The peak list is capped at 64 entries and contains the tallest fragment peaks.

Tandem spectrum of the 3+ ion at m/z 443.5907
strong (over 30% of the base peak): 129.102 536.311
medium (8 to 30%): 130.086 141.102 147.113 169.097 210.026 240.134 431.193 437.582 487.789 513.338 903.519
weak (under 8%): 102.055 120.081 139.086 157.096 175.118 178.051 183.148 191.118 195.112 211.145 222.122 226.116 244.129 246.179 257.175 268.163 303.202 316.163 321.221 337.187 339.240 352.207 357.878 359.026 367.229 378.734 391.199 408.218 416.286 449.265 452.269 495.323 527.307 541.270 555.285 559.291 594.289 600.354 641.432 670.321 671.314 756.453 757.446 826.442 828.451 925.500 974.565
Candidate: EKPAFDKPLGVK
Confidence in the match: 99%
Chemical formula: C62H101N15O17; Monoisotopic mass: 1327.7500 Da; Precursor mass error: +0.2 ppm; Explained intensity: 83%; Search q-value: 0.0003; Source protein: Pyruvate carboxylase (pyc, Q9KWU4); Species: Bacillus subtilis; Measured neutral mass: 1327.750 Da; Residues whose order the peaks leave open: none
Annotation:
129.102,y1-H2O
536.311,y10(2+)
240.134,b2-H2O
513.338,y5
169.097,b3-H2O(2+)
147.113,y1
903.519,y8
130.086,y1-NH3
487.789,y9(2+)
431.193,internal-PAFD
437.582,parent-H2O(3+)
257.175,y5(2+)
974.565,y9
756.453,y7
452.269,y8(2+)
641.432,y6
120.081,Imm-F
303.202,y3
316.163,internal-PAF
416.286,y4
339.240,internal-KPL
408.218,b4-H2O
670.321,b6-H2O
357.878,y10(3+)
102.055,a1
268.163,internal-PLG
527.307,y10-H2O(2+)
183.148,internal-PL-CO
555.285,b5-H2O
244.129,internal-DK
211.145,internal-PL
321.221,y6(2+)
246.179,y2
337.187,b3-H2O
378.734,y7(2+)
600.354,y11(2+)
391.199,internal-FDK
157.096,internal-GV

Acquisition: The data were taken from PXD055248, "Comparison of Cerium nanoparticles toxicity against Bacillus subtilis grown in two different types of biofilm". The sample derives from Bacillus subtilis. Conditions of this sample: strain: NCIB3610. enzyme=trypsin. Measurements were performed with Q Exactive as the instrument.